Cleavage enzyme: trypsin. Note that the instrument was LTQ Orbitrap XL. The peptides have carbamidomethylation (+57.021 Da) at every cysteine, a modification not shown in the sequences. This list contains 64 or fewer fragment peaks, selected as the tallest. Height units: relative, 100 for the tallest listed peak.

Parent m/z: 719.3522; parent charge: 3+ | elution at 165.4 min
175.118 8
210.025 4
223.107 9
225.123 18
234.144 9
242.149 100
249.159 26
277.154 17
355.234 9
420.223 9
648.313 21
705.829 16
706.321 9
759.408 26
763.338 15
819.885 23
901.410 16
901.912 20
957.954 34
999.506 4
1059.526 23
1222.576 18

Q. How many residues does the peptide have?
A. The peptide is 18 residues long.

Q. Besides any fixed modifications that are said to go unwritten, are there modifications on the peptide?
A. Modifications to report: none.

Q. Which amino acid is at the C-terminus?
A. That is lysine (K).

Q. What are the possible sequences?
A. LQLYLDGMYGNEPNKWSK
Match confidence: 0.99

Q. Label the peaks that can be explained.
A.
- 234.144: y2
- 420.223: y3
- 759.408: y6
- 1059.526: y9
- 1222.576: y10
- 705.829: y12++
- 763.338: y13++
- 819.885: y14++
- 901.410: y15++
- 957.954: y16++
- 242.149: b2
- 355.234: b3
- 225.123: b2-NH3
- 249.159: internal-LY-CO
- 277.154: internal-LY
- 901.912: y15++ iso1

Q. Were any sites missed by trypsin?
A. 1 found, after K15.

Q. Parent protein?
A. Bis(5'-nucleosyl)-tetraphosphatase, symmetrical (apaH, Q88QT8), residues 149 to 166.

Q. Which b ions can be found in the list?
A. b2 and b3.

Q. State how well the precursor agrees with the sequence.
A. The computed m/z is 719.3542; the error is therefore -2.8 ppm.